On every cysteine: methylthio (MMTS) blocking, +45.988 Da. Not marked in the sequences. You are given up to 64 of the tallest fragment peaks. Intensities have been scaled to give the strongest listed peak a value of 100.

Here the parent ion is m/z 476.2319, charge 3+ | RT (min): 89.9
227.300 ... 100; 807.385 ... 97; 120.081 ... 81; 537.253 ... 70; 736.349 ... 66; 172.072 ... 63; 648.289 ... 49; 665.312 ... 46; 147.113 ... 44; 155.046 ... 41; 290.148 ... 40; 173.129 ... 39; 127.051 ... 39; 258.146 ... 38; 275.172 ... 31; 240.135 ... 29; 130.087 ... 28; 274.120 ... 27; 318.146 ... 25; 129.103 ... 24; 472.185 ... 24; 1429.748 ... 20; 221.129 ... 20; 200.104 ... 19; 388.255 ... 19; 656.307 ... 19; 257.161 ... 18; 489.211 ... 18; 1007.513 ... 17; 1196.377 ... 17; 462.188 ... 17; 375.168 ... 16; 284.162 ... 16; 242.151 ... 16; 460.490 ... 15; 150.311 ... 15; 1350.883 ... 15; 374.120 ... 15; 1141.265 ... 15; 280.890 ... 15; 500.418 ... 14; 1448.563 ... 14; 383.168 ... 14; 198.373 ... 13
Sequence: GNFTSIAAQCLQK 99%
Modified residues: only the fixed ones
Chemical formula: C60H99N17O19S2
Matched intensity: 58%
Precursor neutral mass: 1425.674 Da
Peak identities:
mz,ion
807.39,y7
120.08,Imm-F
537.25,y4
736.35,y6
172.07,b2
648.29,y5-NH3
665.31,y5
147.11,y1
155.05,b2-NH3
258.15,y2-NH3
275.17,y2
130.09,y1-NH3
129.10,y1-H2O
200.10,int(AQ)
388.26,y3
257.16,y2-H2O
489.21,b5-H2O
1007.51,y9
462.19,int(AQCL)
242.15,int(LQ)

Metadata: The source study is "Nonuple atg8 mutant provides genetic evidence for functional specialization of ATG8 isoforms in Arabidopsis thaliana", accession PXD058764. The analysed material came from Arabidopsis thaliana. The sample: strain: Col-0; material: seedlings, 7-day-old; extract: streptavidin pull-down of biotinylated proteins, on-bead trypsin digest. Proteins were proteolysed with trypsin. Instrument: Orbitrap Exploris 480 (fragmentation by HCD).